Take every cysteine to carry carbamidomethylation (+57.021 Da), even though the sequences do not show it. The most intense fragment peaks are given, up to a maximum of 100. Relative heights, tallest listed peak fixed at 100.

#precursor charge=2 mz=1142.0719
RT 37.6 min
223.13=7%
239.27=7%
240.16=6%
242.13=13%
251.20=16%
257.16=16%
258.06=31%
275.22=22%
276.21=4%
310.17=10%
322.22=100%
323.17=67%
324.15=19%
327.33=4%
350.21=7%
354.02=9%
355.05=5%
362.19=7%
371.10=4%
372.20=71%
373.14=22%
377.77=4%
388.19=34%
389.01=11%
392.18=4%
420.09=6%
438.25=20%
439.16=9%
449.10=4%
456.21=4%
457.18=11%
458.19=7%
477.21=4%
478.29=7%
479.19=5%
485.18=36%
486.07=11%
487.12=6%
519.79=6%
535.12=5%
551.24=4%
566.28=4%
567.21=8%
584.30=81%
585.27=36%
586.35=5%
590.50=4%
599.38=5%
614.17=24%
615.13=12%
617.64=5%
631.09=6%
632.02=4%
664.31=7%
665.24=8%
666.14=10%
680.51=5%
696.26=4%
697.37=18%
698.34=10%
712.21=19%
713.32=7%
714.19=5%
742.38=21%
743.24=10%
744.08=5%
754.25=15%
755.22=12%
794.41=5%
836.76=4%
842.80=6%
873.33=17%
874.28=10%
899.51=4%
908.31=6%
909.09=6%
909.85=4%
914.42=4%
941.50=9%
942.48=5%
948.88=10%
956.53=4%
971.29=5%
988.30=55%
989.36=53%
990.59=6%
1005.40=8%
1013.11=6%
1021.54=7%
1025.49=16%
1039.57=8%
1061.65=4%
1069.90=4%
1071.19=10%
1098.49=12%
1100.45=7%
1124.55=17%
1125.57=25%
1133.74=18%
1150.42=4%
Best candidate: YAHLEQMDPKEEDIPVLQK
Posterior probability: 99%
Molecular formula: C101H159N25O33S; Calculated mass: 2282.1253 Da; Explained intensity: 44%; Species: Bacillus subtilis; Observed mass: 2282.129 Da; Order not fixed by the main ion series: Y1-H3, P9-E11, E12-D13, P15-V16, Q18-K19
Interpreted peaks:
- 257.16: y2-H2O+
- 258.06: y2-NH3+
- 275.22: y2+
- 354.02: b3-H2O+
- 372.20: b3+
- 373.14: b3+ isotope
- 388.19: y3+
- 389.01: y3+ isotope
- 457.18: a4+
- 485.18: b4+
- 486.07: b4+ isotope
- 566.28: y5-H2O+
- 567.21: y5-NH3+
- 584.30: y5+
- 585.27: y5+ isotope
- 614.17: b5+
- 615.13: b5+ isotope
- 697.37: y6+
- 698.34: y6+ isotope
- 742.38: b6+
- 743.24: b6+ isotope
- 794.41: y7-H2O+
- 873.33: b7+
- 874.28: b7+ isotope
- 941.50: y8+
- 942.48: y8+ isotope
- 971.29: b8-NH3+
- 988.30: b8+

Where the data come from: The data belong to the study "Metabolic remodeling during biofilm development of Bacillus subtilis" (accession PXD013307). The sample derives from Bacillus subtilis subsp. subtilis NCIB 3610 = ATCC 6051 = DSM 10. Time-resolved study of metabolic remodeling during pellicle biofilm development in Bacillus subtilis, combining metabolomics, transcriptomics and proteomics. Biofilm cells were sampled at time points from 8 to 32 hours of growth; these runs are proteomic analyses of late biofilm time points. Sample details: strain: NCIB 3610; material: pellicle biofilm cells; time: 28 h. Digested with trypsin. Fragmented by HCD. Fragment masses are of low resolution, good to about 0.5 m/z.